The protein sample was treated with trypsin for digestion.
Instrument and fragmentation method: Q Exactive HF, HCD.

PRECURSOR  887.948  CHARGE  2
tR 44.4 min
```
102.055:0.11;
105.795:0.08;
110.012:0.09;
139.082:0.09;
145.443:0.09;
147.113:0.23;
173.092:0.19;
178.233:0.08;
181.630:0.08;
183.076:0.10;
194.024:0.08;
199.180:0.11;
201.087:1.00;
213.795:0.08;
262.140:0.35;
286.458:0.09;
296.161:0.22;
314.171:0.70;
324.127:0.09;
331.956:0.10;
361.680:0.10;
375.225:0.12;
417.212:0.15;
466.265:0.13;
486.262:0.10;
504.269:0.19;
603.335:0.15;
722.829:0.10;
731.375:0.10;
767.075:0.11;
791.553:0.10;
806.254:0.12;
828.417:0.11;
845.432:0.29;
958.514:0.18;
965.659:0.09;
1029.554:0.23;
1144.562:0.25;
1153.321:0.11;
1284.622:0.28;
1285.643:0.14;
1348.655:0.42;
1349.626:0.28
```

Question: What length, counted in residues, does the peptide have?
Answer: Residues: 16.

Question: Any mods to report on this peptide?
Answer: Yes, list oxidation on M6.

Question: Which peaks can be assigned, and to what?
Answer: 147.113 is y1; 262.140 is y2; 375.225 is y3; 504.269 is y4; 603.335 is y5; 845.432 is y7; 958.514 is y8; 1029.554 is y9; 1144.562 is y10; 1348.655 is y12; 731.375 is y13 2+; 201.087 is b2; 314.171 is b3; 486.262 is y4-H2O; 828.417 is y7-NH3; 183.076 is b2-H2O; 296.161 is b3-H2O; 466.265 is b5-H2O; 102.055 is a1; 173.092 is a2

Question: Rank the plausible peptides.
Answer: EALLGM(+15.99)DALNQVEIDK, probability 99%

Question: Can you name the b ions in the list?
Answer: b2 and b3.

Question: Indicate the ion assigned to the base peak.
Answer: It is b2 at m/z 201.087: the first 2 residues (EA), charge 1+.

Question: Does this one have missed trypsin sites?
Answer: No missed cleavages.

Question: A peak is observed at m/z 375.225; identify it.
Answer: m/z 375.225 represents y3, namely the last 3 residues (IDK), charge 1+.